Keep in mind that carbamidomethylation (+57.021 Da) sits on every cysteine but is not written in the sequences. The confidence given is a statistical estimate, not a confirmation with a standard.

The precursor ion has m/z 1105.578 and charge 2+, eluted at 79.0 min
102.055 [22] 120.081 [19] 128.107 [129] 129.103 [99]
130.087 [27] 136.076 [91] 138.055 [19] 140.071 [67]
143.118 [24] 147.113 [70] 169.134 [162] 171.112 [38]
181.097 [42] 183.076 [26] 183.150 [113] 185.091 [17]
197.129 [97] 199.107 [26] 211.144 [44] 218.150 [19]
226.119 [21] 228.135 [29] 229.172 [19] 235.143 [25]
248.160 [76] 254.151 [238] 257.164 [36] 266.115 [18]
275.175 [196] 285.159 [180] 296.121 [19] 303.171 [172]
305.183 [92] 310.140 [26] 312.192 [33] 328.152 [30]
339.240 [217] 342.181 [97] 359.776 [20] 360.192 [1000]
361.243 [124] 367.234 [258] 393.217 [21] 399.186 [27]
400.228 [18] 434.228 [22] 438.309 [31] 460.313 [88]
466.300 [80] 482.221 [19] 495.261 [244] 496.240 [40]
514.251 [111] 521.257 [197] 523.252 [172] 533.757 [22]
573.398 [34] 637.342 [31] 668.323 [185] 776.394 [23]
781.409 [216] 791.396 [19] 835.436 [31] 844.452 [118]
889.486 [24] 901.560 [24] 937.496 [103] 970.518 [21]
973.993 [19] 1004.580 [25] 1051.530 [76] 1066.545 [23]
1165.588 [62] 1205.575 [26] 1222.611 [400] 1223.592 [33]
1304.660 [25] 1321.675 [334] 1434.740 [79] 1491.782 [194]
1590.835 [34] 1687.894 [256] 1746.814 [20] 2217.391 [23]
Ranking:
* [Acetyl]-IFGYPVGIVGNNGVLFSESAK: highly likely
Modified residues: acetylation on the N-terminus
Formula: C103H156N24O30
Intensity explained: 78%
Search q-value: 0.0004
Protein match: Methylcrotonoyl-CoA carboxylase beta chain, mitochondrial (MCCC2, Q9HCC0)
Organism: Homo sapiens
Observed mass: 2209.141 Da
Assigned peaks: y1+ 147.113, y2+ 218.150, y3+ 305.183, y4+ 434.228, y5+ 521.257, y6+ 668.323, y7+ 781.409, y9+ 937.496, y10+ 1051.530, y11+ 1165.588, y12+ 1222.611, y13+ 1321.675, y14+ 1434.740, y15+ 1491.782, y16+ 1590.835, y17+ 1687.894, y17++ 844.452, b2+ 303.171, b3+ 360.192, b4+ 523.252, b7+ 776.394, b8+ 889.486, y1-H2O+ 129.103, y1-NH3+ 130.087, y12-NH3+ 1205.575, y13-NH3+ 1304.660, y17-H2O++ 835.436, b2-H2O+ 285.159, b3-H2O+ 342.181, a1+ 128.107, a2+ 275.175, a4+ 495.261, internal GI-CO 143.118, internal PV-CO 169.134, internal GI 171.112, internal PV 197.129, internal PVG 254.151, internal PVGI 367.234, internal PVGIV 466.300, E immonium 102.055, F immonium 120.081, Y immonium 136.076

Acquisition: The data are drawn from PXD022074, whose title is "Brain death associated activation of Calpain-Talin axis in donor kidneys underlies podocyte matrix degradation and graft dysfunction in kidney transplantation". The specimen is from Homo sapiens. Sample conditions: run type: fraction series; material: kidney cortex biopsy, pooled; fraction: gel slice 12. The proteins had been digested by trypsin. Spectra from Q Exactive HF.